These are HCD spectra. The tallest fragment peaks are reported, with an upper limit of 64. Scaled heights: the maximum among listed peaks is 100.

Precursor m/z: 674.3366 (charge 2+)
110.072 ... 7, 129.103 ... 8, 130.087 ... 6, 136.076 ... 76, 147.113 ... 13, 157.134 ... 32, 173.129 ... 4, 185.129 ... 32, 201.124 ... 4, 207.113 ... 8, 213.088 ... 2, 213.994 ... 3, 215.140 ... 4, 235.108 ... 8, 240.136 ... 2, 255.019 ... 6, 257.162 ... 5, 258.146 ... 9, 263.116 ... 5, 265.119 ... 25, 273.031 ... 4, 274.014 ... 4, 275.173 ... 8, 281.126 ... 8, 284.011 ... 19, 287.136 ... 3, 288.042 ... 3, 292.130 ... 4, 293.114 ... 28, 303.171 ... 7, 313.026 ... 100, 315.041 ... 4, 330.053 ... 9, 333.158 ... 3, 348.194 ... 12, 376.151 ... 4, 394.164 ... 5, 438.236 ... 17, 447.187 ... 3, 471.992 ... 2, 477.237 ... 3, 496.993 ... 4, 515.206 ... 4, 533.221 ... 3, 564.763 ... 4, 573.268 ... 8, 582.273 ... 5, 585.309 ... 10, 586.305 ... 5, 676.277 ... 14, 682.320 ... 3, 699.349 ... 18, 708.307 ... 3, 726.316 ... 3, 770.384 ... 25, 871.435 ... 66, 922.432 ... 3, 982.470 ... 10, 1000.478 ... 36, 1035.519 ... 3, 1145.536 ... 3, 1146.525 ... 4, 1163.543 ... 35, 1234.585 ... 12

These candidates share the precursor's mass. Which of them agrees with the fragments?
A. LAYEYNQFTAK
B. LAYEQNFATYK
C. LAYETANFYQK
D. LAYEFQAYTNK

C

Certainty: confident, 99%
Peak labels:
m/z 129.103: y_1-H2O
m/z 130.087: y_1-NH3
m/z 136.076: immonium Y
m/z 147.113: y_1
m/z 157.134: a_2
m/z 185.129: b_2
m/z 207.113: int. AY-CO
m/z 235.108: int. AY
m/z 257.162: y_2-H2O
m/z 258.146: y_2-NH3
m/z 265.119: int. YE-CO
m/z 275.173: y_2
m/z 287.136: int. TAN
m/z 292.130: int. YQ
m/z 293.114: int. YE
m/z 333.158: int. ANF
m/z 348.194: b_3
m/z 376.151: int. YET-H2O
m/z 394.164: int. YET
m/z 438.236: y_3
m/z 477.237: b_4
m/z 573.268: y_9-H2O++
m/z 582.273: y_9++
m/z 585.309: y_4
m/z 682.320: y_5-NH3
m/z 699.349: y_5
m/z 770.384: y_6
m/z 871.435: y_7
m/z 982.470: y_8-H2O
m/z 1000.478: y_8
m/z 1145.536: y_9-H2O
m/z 1146.525: y_9-NH3
m/z 1163.543: y_9
m/z 1234.585: y_10